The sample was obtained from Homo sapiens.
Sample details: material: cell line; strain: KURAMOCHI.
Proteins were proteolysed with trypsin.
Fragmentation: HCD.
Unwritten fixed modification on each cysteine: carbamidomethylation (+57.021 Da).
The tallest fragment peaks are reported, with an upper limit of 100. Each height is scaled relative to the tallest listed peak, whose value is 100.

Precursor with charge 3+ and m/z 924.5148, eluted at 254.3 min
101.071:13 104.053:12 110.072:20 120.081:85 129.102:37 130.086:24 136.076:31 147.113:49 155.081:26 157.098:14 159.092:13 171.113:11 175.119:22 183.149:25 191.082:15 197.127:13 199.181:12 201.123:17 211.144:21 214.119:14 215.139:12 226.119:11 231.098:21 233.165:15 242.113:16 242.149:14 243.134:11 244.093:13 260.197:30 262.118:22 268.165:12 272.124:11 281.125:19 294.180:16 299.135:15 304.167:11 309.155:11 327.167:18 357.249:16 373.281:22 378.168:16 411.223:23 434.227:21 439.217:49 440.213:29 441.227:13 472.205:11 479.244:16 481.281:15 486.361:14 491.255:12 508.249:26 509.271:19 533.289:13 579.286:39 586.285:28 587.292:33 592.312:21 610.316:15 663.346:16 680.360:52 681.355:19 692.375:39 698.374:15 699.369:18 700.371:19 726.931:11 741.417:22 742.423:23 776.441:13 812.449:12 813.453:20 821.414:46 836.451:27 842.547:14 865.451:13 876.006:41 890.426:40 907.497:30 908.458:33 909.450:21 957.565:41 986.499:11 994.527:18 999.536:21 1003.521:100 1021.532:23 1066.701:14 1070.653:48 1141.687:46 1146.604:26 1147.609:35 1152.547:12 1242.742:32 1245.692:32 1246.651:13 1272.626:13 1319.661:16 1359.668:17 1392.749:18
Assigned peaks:
1003.521 → b9-H2O
147.113 → y1
1070.653 → y9
1141.687 → y10
821.414 → b7
876.006 → y17^2+
957.565 → y8
890.426 → b8-H2O
692.375 → b6
579.286 → b5
129.102 → y1-H2O
908.458 → b8
1242.742 → y11
260.197 → y2
508.249 → b4
130.086 → y1-NH3
1021.532 → b9
373.281 → y3
110.072 → imm. H
509.271 → int PGSGPL
1319.661 → b13
242.113 → int PGS
299.135 → int PGSG
842.547 → y7
486.361 → y4
101.071 → imm. Q
268.165 → int LPG
272.124 → b2
472.205 → int LDQD
726.931 → y13^2+
Potential peptides:
#1 (+43.01)-N(+0.98)LVHAIESLPGSGPLTALDQDLLLLK, confident, 99%
Mods: carbamylation on the N-terminus and deamidation on N1; Molecular formula: C124H207N31O40; Monoisotopic mass: 2770.5117 Da; Precursor mass error: +3.9 ppm; Cleavages seen: 17 of 25; From protein: Oxysterol-binding protein-related protein 10 (OSBPL10, Q9BXB5); Measured neutral mass: 2770.523 Da